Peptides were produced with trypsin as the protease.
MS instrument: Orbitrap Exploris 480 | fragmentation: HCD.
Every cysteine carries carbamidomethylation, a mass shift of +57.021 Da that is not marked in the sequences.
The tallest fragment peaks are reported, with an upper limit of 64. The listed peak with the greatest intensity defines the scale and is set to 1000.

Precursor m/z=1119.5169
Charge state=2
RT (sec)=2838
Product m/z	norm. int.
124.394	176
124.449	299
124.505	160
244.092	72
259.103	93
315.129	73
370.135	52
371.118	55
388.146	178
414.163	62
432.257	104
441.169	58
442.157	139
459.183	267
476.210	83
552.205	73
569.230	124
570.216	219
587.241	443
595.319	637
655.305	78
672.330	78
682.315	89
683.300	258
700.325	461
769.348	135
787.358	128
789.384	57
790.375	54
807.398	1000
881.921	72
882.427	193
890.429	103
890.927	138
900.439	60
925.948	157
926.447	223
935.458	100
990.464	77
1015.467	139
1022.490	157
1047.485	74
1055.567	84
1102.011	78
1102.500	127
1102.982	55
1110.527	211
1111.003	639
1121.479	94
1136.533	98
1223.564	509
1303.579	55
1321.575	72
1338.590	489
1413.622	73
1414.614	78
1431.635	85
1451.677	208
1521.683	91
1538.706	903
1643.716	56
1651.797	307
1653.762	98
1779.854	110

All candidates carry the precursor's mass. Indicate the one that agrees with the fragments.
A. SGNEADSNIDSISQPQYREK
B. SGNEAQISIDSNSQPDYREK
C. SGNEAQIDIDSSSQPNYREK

B.

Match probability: 0.99
Peak assignments: y3 +REK (432.257); y4 +Y (595.319); y6 +PD (807.398); y7 +Q (935.458); y8 +S (1022.490); y9 +N (1136.533); y10 +S (1223.564); y11 +D (1338.590); y12 +I (1451.677); y13 +S (1538.706); y14 +I (1651.797); y15 +Q (1779.854); y15^2 (890.429); y16^2 +A (925.948); y17^2 +E (990.464); y18^2 +N (1047.485); b3 +SGN (259.103); b4 +E (388.146); b5 +A (459.183); b6 +Q (587.241); b7 +I (700.325); b8 +S (787.358); b9 +I (900.439); b10 +D (1015.467); b11 +S (1102.500); b13 +NS (1303.579); b14 +Q (1431.635); b16 +PD (1643.716); y6-H2O (789.384); y6-NH3 (790.375); y11-NH3 (1321.575); y13-NH3 (1521.683); y15-NH3^2 (881.921); b4-H2O (370.135); b4-NH3 (371.118); b5-H2O (441.169); b5-NH3 (442.157); b6-H2O (569.230); b6-NH3 (570.216); b7-H2O (682.315); b7-NH3 (683.300); b8-H2O (769.348); b9-H2O (882.427); b14-H2O (1413.622); b14-NH3 (1414.614); a7 (672.330); p-NH3^2 (1111.003); int NE (244.092); int NEA (315.129); y15^2 M+1 (890.927); y16^2 M+1 (926.447)